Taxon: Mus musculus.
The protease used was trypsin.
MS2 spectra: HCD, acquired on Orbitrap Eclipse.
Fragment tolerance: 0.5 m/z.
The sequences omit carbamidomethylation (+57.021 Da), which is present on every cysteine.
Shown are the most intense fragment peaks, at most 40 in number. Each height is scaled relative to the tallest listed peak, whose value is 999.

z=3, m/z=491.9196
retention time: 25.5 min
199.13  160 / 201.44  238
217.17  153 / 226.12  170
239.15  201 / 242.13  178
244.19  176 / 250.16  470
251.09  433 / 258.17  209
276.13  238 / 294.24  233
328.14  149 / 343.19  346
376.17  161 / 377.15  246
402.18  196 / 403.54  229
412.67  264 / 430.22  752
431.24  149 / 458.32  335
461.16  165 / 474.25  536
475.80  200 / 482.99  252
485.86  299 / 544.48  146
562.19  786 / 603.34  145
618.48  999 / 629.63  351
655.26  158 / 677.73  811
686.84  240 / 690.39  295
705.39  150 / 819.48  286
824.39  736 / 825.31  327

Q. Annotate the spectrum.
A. 226.12 b2-H2O | 244.19 b2 | 258.17 y2-NH3 | 328.14 b5 2+ | 376.17 y3 | 402.18 a3 | 430.22 b3 | 431.24 b3 isotope | 474.25 y8 2+ | 603.34 y5 | 655.26 b5 | 690.39 y6 | 819.48 y7

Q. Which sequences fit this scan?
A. {"RSWPQESNLTQK": "99%"}

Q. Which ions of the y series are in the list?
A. y3, y5, y6, y7 and y8.

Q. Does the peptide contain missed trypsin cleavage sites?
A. Yes: after R1 (1 in all).

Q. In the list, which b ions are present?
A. b2, b3 and b5.

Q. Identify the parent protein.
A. Condensin-2 complex subunit D3 (Ncapd3, Q6ZQK0), residues 148 to 159.